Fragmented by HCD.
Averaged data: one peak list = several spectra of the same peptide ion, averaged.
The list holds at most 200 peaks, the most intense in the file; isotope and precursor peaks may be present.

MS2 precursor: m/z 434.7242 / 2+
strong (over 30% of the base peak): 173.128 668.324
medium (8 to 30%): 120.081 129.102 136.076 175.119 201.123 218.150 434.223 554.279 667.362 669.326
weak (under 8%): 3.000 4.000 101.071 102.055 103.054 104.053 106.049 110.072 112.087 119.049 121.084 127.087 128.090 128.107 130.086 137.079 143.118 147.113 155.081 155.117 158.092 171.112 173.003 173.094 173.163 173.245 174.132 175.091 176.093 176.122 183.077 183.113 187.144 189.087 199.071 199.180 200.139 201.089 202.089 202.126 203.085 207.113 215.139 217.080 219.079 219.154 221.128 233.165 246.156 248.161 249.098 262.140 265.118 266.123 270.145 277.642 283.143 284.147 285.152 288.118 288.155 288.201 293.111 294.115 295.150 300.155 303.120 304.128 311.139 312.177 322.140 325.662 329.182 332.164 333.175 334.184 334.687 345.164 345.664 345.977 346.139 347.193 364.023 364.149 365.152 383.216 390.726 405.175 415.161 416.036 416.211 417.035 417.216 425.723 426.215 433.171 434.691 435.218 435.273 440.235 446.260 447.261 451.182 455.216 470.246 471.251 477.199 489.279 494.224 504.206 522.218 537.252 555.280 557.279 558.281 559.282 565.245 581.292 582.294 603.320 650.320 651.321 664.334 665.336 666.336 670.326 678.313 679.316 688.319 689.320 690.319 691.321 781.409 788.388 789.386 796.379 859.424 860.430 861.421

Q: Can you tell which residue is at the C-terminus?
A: Residue: lysine (K).

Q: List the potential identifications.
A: SLSFSEAK (confidence 99%)

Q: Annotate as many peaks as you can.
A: y1 = 147.113, y2 = 218.150, y3 = 347.193, y5 = 581.292, y6 = 668.324, y7 = 781.409, b2 = 201.123, b3 = 288.155, y1-H2O = 129.102, y1-NH3 = 130.086, y2-H2O = 200.139, y3-H2O = 329.182, y4-H2O = 416.211, y6-H2O = 650.320, y6-H2O^2 = 325.662, b2-H2O = 183.113, b3-H2O = 270.145, a2 = 173.128, parent-H2O^2 = 425.723, int(EA-CO) = 173.094, int(EA-H2O) = 183.077, int(SE-CO) = 189.087, int(SE-H2O) = 199.071, int(EA) = 201.089, int(SE) = 217.080, int(SEA) = 288.118, int(SFS-H2O) = 304.128, int(SFS) = 322.140, int(FSE-H2O) = 346.139, int(FSE) = 364.149, int(LSFS) = 435.218, int(SFSE) = 451.182, imm E = 102.055, imm F = 120.081, imm F iso1 = 121.084, a2 iso1 = 174.132, int(EA) iso1 = 202.089, b2 iso1 = 202.126, y2 iso1 = 219.154, int(FSE) iso1 = 365.152, y4-H2O iso1 = 417.216, y5 iso1 = 582.294, y6-H2O iso1 = 651.321, y6 iso1 = 669.326, y6 iso2 = 670.326

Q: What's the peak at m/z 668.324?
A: That's y6 at m/z 668.324, in other words the last 6 residues (SFSEAK), charge 1+.

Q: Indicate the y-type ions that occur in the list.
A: y1, y2, y3, y5, y6 and y7.

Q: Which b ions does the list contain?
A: b2 and b3.